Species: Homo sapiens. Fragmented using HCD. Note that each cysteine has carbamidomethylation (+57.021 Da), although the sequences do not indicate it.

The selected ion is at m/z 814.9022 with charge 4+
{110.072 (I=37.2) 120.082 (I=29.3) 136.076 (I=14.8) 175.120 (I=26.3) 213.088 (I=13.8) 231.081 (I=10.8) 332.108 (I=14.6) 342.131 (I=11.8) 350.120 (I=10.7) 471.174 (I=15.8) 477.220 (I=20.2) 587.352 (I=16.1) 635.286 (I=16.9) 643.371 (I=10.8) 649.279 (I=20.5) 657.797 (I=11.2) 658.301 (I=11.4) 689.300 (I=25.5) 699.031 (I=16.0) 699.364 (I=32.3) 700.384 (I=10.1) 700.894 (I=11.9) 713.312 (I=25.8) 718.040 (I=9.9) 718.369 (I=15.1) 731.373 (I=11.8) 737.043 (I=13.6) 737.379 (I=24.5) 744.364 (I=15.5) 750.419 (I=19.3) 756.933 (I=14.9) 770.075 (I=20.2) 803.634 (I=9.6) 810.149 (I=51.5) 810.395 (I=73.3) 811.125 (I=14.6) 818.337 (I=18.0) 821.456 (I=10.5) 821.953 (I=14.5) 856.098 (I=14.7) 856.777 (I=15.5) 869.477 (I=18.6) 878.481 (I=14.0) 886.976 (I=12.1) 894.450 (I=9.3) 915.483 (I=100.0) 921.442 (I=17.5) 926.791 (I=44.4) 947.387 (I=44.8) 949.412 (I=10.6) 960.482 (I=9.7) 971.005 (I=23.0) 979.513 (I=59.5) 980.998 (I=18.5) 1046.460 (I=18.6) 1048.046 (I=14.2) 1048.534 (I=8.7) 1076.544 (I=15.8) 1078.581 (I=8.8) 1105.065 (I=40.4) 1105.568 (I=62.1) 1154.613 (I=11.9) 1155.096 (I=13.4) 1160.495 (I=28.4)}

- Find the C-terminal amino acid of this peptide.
  That is arginine (R).

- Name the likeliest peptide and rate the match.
  MTFVPDEEVGGHQGMELFVQRPEFHALR
Assignment confidence: very high

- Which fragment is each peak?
  175.120 → y(1)
643.371 → y(5)
869.477 → y(7)
700.384 → y(11)++
756.933 → y(12)++
821.456 → y(13)++
886.976 → y(14)++
915.483 → y(15)++
979.513 → y(16)++
1048.046 → y(17)++
699.031 → y(17)+++
1076.544 → y(18)++
718.040 → y(18)+++
1105.065 → y(19)++
737.043 → y(19)+++
1154.613 → y(20)++
770.075 → y(20)+++
856.098 → y(22)+++
894.450 → y(23)+++
926.791 → y(24)+++
949.412 → b(8)
971.005 → y(16)-NH3++
810.395 → prec-H2O++++
213.088 → int PD
342.131 → int PDE
471.174 → int PDEE
110.072 → Imm-H
120.082 → Imm-F
699.364 → y(17)+++ iso1
718.369 → y(18)+++ iso1
737.379 → y(19)+++ iso1
821.953 → y(13)++ iso1
1105.568 → y(19)++ iso1

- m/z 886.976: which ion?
  The signal at m/z 886.976 is annotated y(14)++: the last 14 residues (MELFVQRPEFHALR), charge 2+.

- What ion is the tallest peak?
  m/z 915.483 represents y(15)++, namely the last 15 residues (GMELFVQRPEFHALR), charge 2+.

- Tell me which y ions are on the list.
  y1, y5, y7, y11, y12, y13, y14, y15, y16, y17, y18, y19, y20, y22, y23 and y24.